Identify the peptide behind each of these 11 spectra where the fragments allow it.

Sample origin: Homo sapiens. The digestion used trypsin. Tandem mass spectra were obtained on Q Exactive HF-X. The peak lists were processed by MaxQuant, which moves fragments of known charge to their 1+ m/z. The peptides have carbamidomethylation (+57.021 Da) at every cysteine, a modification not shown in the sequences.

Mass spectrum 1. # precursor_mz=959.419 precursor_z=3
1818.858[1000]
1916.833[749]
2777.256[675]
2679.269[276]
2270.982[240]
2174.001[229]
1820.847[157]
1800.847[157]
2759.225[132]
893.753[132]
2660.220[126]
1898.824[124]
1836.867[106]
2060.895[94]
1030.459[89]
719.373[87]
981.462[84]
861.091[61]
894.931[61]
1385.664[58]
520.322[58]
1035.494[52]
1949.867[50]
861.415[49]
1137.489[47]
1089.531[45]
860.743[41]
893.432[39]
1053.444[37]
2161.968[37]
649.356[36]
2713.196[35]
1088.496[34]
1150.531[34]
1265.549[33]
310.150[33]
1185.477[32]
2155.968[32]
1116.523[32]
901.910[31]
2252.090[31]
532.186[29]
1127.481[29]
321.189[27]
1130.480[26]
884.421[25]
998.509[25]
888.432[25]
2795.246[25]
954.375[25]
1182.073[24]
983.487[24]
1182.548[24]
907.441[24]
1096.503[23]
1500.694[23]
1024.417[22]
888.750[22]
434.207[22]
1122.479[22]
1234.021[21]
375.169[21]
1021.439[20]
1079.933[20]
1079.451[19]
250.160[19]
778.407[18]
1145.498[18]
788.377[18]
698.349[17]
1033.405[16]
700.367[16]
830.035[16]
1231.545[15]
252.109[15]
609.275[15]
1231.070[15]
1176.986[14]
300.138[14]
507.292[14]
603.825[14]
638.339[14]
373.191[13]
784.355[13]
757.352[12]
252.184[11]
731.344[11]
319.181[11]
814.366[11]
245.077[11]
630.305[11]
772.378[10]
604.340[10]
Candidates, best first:
* VSMGK(+4.03)PDPLR(+6.02)DS(+79.97)GT(+79.97)DDQEEEPLER(+6.02) | fairly high, 90%
Source protein: Ribonuclease H2 subunit C (RNASEH2C, Q8TDP1)
Precursor neutral mass: 2875.235 Da
Ion assignments:
y4: 520.322
y5: 649.356
y6: 778.407
y7: 907.441
y8: 1035.494
y9: 1150.531
y10: 1265.549
y17++: 1079.451
y19++: 1185.477
b4: 375.169
b5: 507.292
b6: 604.340
b7: 719.373
b11++: 603.825
y17-H3PO4++: 1030.459
y19-NH3++: 1176.986
y21-H3PO4++: 1231.070
b3-H2O: 300.138
b12-H3PO4++: 638.339
b14-H3PO4++: 757.352

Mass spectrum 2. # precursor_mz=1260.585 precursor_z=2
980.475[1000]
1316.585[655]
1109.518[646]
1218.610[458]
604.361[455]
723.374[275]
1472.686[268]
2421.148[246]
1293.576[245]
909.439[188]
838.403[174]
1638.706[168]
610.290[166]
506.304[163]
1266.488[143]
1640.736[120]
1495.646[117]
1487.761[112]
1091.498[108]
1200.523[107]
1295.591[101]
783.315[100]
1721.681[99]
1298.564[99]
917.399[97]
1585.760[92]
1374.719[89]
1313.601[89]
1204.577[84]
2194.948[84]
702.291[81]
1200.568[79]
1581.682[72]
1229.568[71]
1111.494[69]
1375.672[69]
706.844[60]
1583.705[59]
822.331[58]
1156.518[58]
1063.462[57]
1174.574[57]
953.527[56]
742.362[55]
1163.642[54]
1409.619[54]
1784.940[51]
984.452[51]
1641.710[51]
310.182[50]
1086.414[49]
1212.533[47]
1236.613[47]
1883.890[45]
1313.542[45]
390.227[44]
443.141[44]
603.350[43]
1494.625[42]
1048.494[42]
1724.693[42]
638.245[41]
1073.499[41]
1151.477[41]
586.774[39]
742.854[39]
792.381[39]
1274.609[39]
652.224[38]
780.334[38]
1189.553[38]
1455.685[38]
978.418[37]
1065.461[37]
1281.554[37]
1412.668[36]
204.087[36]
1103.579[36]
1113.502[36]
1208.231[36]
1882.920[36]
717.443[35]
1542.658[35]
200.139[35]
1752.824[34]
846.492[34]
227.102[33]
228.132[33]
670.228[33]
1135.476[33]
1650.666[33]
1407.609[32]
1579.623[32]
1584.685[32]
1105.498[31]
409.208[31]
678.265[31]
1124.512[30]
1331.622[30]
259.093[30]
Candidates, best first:
* SFNSDSPSIIGVPSETQTS(+79.97)PVER(+6.02) | medium, 75%
* SFNSDSPSIIGVPSETQT(+79.97)SPVER(+6.02) | very low, 10%
* something unlisted | very low, 15%
Localization is not certain.
Source protein: Uncharacterized protein KIAA1958 (KIAA1958, Q8N8K9)
Precursor neutral mass: 2519.155 Da
Ion assignments under the best match:
y2: 310.182
y4: 506.304
y11: 1316.585
y13: 1472.686
y14: 1585.760
y17: 1882.920
b6: 638.245
b8: 822.331
b10: 1048.494
b11: 1105.498
b12: 1204.577
y11-H3PO4: 1218.610
y11-H2O: 1298.564
y13-H3PO4: 1374.719
y14-H3PO4: 1487.761
y17-H3PO4: 1784.940
b9-H2O: 917.399

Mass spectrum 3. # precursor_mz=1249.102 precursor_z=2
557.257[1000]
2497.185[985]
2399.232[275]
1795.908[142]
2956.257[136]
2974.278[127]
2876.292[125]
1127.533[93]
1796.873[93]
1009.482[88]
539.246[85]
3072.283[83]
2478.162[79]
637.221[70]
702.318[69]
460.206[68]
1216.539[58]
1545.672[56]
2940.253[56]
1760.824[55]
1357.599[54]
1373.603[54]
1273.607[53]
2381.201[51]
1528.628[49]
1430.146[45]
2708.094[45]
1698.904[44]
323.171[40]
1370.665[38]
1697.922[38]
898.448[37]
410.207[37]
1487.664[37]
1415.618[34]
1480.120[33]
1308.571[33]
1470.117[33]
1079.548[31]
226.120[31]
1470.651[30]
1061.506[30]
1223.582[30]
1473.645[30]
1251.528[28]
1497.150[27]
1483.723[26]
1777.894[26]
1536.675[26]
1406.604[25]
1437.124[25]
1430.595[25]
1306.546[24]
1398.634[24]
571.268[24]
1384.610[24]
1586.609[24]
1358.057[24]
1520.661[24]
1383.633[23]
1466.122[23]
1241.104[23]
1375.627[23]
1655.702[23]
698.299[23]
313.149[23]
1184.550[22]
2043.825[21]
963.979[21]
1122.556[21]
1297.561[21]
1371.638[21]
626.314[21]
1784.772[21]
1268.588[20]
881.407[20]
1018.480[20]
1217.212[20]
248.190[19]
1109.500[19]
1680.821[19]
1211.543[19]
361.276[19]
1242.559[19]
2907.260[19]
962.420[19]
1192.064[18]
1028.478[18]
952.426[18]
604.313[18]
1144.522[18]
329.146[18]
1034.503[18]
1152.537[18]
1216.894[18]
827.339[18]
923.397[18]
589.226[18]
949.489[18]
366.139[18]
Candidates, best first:
* LEAQEMPSQLFTLGASEHS(+79.97)PLK(+4.03) | medium, 80%
* LEAQEMPSQLFTLGAS(+79.97)EHSPLK(+4.03) | very low, 10%
Localization is not certain.
Source protein: Nectin-2 (NECTIN2, Q92692)
Precursor neutral mass: 2496.189 Da
Ion assignments under the best match:
y3: 361.276
y7: 881.407
y8: 952.426
y9: 1009.482
y10: 1122.556
y11: 1223.582
y12: 1370.665
y13: 1483.723
y16: 1795.908
y16++: 898.448
y17++: 963.979
y18++: 1028.478
b5: 571.268
b6: 702.318
b10: 1127.533
y15-H2O: 1680.821
y16-H3PO4: 1697.922
y16-H2O: 1777.894
precursor: 2497.185

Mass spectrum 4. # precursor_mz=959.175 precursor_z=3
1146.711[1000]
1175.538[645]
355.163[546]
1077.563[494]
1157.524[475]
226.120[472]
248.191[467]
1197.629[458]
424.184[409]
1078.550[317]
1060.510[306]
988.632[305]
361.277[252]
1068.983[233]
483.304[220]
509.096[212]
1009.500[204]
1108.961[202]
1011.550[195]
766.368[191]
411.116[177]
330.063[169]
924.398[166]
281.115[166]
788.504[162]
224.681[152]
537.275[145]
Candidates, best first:
* LNSGIS(+79.97)PDPTLPQESISASLNSLLLPK(+4.03) | medium, 75%
* LNS(+79.97)GISPDPTLPQESISASLNSLLLPK(+4.03) | very low, 15%
Localization is not certain.
Source protein: Flap endonuclease GEN homolog 1 (GEN1, Q17RS7)
Precursor neutral mass: 2874.503 Da
Ion assignments under the best match:
y2: 248.191
y3: 361.277
y7: 788.504
y9: 988.632
y11: 1146.711
b11: 1175.538
b4-NH3: 355.163
b8-H3PO4: 766.368
b11-H3PO4: 1077.563
b11-H2O: 1157.524
PQ internal: 226.120

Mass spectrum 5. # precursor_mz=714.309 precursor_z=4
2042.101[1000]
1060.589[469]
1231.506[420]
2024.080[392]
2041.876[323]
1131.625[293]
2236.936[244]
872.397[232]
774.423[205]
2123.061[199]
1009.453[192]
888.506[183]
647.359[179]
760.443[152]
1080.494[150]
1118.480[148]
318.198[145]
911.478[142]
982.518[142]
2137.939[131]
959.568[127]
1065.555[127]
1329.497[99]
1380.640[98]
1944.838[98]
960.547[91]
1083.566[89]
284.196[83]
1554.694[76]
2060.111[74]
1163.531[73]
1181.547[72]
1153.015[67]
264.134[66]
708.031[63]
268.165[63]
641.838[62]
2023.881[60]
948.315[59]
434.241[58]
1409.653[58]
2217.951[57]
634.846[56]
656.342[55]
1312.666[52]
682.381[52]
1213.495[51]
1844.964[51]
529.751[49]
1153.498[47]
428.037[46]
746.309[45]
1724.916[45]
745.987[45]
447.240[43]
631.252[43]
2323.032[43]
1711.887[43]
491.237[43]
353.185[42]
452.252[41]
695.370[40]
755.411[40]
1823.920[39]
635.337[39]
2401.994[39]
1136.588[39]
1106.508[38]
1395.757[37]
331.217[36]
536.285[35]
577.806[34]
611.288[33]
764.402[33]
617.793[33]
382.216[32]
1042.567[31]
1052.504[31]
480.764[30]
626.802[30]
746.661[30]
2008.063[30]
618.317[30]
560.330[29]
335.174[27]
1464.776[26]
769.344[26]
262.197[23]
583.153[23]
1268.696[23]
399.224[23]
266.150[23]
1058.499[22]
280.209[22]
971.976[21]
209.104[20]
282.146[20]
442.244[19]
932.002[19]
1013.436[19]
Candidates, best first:
* SPPAVPS(+79.97)PPSSTDHSSHFSNFNDNSR(+6.02) | medium, 80%
* something unlisted | very low, 20%
Precursor neutral mass: 2853.207 Da
Ion assignments:
y3: 382.216
y5: 611.288
y7: 872.397
y9: 1106.508
y13: 1554.694
y17: 1944.838
y18: 2041.876
b3: 282.146
b4: 353.185
b5: 452.252
y13-NH3++: 769.344
y18-H2O: 2023.881
y21-H3PO4++: 1153.015
b3-H2O: 264.134
b4-H2O: 335.174
b5-H2O: 434.241

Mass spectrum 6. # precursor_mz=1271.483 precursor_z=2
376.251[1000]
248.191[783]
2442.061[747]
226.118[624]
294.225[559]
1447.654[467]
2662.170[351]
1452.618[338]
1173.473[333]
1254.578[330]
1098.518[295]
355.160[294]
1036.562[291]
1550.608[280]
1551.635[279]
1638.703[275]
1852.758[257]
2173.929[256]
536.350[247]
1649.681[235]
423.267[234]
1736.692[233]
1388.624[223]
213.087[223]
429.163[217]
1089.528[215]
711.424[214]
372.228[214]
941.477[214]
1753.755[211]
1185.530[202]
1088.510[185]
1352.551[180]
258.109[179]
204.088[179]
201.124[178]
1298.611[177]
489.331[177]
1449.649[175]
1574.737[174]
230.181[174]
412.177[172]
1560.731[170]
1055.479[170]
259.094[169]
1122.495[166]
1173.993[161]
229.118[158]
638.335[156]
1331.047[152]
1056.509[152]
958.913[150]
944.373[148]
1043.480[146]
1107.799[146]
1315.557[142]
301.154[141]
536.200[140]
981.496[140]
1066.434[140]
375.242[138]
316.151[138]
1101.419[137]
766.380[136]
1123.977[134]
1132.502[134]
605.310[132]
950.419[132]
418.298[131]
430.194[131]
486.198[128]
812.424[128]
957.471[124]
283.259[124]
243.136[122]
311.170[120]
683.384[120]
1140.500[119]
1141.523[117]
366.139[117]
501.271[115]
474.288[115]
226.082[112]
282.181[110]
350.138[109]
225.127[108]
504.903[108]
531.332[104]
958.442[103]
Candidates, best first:
* TAAGEYDSVS(+79.97)ES(+79.97)EDEEM(+15.99)LEIR(+6.02) | high, 98%
Source protein: GTP-binding protein 4 (GTPBP4, Q9BZE4)
Precursor neutral mass: 2540.951 Da
Ion assignments:
y2: 294.225
y3: 423.267
y4: 536.350
y5: 683.384
y6: 812.424
y7: 941.477
y8: 1056.509
y9: 1185.530
y10: 1352.551
b4: 301.154
b5: 430.194
y10-H3PO4: 1254.578
y12-H3PO4: 1550.608
y13-H3PO4: 1649.681
y14-H3PO4: 1736.692
b3-H2O: 226.118
b5-H2O: 412.177
AGE internal: 258.109
GEY internal: 350.138

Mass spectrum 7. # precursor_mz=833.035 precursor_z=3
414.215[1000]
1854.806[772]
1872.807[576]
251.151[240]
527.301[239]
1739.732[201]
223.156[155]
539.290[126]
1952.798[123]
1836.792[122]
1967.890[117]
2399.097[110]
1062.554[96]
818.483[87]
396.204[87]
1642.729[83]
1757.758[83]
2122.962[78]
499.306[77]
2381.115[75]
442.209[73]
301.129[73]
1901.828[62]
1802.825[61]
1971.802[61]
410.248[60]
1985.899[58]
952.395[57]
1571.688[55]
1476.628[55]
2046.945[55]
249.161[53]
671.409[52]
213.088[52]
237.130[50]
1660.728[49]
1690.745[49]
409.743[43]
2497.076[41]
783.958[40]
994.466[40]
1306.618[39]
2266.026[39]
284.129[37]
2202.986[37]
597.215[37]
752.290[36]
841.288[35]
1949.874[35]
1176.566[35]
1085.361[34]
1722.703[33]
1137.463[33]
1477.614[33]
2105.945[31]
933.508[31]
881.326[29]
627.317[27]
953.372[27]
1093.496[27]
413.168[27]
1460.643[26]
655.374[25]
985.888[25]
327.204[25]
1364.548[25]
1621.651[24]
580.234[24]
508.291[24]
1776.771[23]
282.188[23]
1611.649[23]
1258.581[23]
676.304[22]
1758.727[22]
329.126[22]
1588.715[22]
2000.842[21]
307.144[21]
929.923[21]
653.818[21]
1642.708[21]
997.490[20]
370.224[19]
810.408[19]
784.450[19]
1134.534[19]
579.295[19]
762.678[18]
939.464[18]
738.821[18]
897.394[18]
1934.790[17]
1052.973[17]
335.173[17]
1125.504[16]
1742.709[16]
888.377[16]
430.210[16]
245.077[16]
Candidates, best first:
* PVSS(+79.97)PFPTKPLEGQAEGDSGECK | very low, 35%
* PVS(+79.97)SPFPTKPLEGQAEGDSGECK | very low, 25%
* something unlisted | low, 40%
Localization is not certain.
Precursor neutral mass: 2496.083 Da
Ion assignments under the best match:
y2: 307.144
y5: 580.234
y7: 752.290
y8: 881.326
y11: 1137.463
y14: 1476.628
y14++: 738.821
y18: 1949.874
y19: 2046.945
b17: 1802.825
y21-H3PO4: 2202.986

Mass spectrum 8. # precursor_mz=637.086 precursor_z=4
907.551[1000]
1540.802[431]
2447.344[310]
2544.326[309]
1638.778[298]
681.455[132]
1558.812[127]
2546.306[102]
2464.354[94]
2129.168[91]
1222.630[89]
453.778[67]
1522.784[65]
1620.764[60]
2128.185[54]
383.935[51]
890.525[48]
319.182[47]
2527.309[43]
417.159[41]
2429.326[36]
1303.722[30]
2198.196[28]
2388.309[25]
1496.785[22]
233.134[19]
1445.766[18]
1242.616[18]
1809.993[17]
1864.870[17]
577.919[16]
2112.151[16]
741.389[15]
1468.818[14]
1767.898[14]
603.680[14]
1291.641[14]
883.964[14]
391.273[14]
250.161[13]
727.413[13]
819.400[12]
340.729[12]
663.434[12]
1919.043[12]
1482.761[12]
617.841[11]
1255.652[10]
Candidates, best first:
* SR(+6.02)S(+79.97)PITTNHR(+6.02)PSPDPEQR(+6.02)PLR(+6.02) | fairly high, 90%
Source protein: Transcription factor ETV6 (ETV6, P41212)
Precursor neutral mass: 2544.315 Da
Ion assignments:
y3: 391.273
y5: 681.455
y7: 907.551
y11: 1303.722
y16: 1919.043
y18: 2129.168
b2: 250.161
b3: 417.159
b10: 1242.616
b14: 1638.778
b16: 1864.870
y7-NH3: 890.525
y18-NH3: 2112.151
y19-H3PO4: 2198.196
b2-NH3: 233.134
b3-H3PO4: 319.182
b14-H3PO4: 1540.802
b14-H2O: 1620.764

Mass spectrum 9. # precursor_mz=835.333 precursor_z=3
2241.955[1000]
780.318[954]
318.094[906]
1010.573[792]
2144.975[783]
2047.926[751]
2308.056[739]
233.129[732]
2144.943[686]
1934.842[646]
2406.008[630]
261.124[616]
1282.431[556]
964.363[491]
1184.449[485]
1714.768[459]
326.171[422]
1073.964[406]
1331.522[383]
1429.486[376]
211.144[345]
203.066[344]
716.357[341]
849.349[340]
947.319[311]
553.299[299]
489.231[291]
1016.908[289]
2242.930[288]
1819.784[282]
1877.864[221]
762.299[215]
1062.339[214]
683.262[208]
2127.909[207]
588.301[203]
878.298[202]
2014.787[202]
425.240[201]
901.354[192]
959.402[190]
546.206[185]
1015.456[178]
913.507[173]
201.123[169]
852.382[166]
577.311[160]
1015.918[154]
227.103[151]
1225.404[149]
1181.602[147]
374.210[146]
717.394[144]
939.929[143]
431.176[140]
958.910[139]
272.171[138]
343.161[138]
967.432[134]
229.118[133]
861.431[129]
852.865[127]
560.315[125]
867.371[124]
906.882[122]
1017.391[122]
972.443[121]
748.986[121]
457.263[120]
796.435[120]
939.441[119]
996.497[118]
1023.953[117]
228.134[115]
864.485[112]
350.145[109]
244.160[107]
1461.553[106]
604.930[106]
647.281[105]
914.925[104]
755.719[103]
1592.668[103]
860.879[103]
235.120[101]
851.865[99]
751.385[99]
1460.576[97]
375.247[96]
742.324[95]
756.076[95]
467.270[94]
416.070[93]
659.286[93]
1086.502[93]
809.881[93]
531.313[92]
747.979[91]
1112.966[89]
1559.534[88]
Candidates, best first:
* YPLDVQK(+4.03)EFGYDS(+79.97)PHDLDS(+79.97)D | high, 99%
Source protein: Probable RNA polymerase II nuclear localization protein SLC7A6OS (SLC7A6OS, Q96CW6)
Precursor neutral mass: 2502.977 Da
Ion assignments:
y3: 416.070
y7: 878.298
b2: 261.124
b3: 374.210
b4: 489.231
b5: 588.301
b6: 716.357
b10: 1181.602
y2-H3PO4: 203.066
y3-H3PO4: 318.094
y4-H3PO4: 431.176
y5-H3PO4: 546.206
y6-H3PO4: 683.262
y7-H3PO4: 780.318
y8-H3PO4: 947.319
y9-H3PO4: 1062.339
y10-H3PO4: 1225.404
y11-H3PO4: 1282.431
y12-H3PO4: 1429.486
y16-H3PO4++: 959.402
y17-H3PO4++: 1016.908
y19-H3PO4: 2242.930
b16-H3PO4: 1877.864
b16-H3PO4++: 939.441
a2: 233.129
PLD internal: 326.171
DVQ internal: 343.161
PHD internal: 350.145
PLDV internal: 425.240
PLDVQ internal: 553.299

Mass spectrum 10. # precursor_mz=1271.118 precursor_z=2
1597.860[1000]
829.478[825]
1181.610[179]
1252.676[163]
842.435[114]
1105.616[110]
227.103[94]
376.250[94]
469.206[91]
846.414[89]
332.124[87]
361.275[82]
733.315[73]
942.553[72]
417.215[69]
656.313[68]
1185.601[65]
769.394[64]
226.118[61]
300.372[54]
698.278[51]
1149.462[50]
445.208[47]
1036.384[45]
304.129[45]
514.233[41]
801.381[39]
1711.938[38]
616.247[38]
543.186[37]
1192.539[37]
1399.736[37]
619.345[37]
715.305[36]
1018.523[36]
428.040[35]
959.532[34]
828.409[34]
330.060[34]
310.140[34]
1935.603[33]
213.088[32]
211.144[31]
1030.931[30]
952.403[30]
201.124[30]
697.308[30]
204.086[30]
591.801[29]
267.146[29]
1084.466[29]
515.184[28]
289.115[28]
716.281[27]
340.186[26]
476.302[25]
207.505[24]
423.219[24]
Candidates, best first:
* DS(+79.97)FISNSLPTFFYIPQQDPLK(+4.03) | fairly high, 90%
Source protein: Unconventional myosin-IXa (MYO9A, B2RTY4)
Precursor neutral mass: 2540.221 Da
Ion assignments:
y3: 361.275
y4: 476.302
y7: 829.478
y8: 942.553
y9: 1105.616
y10: 1252.676
y11: 1399.736
y13: 1597.860
b4: 543.186
b3-H3PO4: 332.124
b4-H3PO4: 445.208
b7-H3PO4: 733.315
b8-H3PO4: 846.414
IS internal: 201.124
LP internal: 211.144
DP internal: 213.088
PQ internal: 226.118
SNS internal: 289.115
PQQD internal: 469.206
PTFFY internal: 656.313
PTFFYI internal: 769.394

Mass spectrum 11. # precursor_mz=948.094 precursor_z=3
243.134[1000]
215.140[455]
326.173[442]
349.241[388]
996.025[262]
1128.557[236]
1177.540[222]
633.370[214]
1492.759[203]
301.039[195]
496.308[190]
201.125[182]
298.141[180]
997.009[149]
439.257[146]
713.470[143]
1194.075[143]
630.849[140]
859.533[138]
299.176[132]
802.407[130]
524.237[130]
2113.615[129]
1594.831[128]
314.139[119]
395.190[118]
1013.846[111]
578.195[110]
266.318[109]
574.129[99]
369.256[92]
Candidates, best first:
* LEIT(+79.97)SENGEK(+4.03)S(+79.97)DDGTQDLLHFPTK(+4.03) | very low, 30%
* LEITS(+79.97)ENGEK(+4.03)S(+79.97)DDGTQDLLHFPTK(+4.03) | very low, 25%
* LEIT(+79.97)S(+79.97)ENGEK(+4.03)SDDGTQDLLHFPTK(+4.03) | very low, 25%
* something unlisted | very low, 20%
Localization is not certain.
Precursor neutral mass: 2841.260 Da
Ion assignments under the best match:
y3: 349.241
y4: 496.308
y5: 633.370
y7: 859.533
y11++: 630.849
b2: 243.134
b4-H3PO4: 439.257
a2: 215.140